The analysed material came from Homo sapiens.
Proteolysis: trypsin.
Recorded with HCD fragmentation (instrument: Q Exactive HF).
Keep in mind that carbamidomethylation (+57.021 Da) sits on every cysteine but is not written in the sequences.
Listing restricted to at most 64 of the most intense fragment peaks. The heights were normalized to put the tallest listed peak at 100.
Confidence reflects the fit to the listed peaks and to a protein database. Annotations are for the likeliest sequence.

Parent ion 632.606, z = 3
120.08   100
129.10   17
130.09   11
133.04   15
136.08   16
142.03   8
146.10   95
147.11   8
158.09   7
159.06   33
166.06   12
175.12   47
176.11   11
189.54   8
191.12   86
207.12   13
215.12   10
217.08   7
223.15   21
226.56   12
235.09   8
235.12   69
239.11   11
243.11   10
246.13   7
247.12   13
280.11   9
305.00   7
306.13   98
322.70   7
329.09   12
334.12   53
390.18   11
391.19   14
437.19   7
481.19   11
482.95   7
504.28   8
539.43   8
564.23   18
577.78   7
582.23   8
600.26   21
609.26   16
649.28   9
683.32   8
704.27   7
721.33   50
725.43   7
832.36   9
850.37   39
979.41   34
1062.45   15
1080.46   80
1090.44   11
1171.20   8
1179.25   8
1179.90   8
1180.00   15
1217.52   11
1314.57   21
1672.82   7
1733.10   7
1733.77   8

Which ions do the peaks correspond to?
175.12 (y1 +R) | 391.19 (y3 +SE) | 504.28 (y4 +L) | 721.33 (y6 +GC) | 850.37 (y7 +E) | 979.41 (y8 +E) | 1080.46 (y9 +T) | 1217.52 (y10 +H) | 609.26 (y10++) | 1314.57 (y11 +P) | 334.12 (b2 +[Delta:H(2)C(2)]-FC) | 481.19 (b3 +F) | 582.23 (b4 +T) | 158.09 (y1-NH3) | 832.36 (y7-H2O) | 1062.45 (y9-H2O) | 600.26 (y10-H2O++) | 564.23 (b4-H2O) | 146.10 (a1) | 306.13 (a2) | 207.12 (PH-CO internal) | 217.08 (SE internal) | 235.12 (PH internal) | 239.11 (HT internal) | 120.08 (imm F) | 133.04 (imm C(cam))

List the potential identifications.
{"[Delta:H(2)C(2)]-FCFTPHTEEGCLSER": "strong"}

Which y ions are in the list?
y1, y3, y4, y6, y7, y8, y9, y10 and y11.

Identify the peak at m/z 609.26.
The ion y10++ gives the peak at m/z 609.26; it corresponds to the last 10 residues (HTEEGCLSER), charge 2+.

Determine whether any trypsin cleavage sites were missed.
No.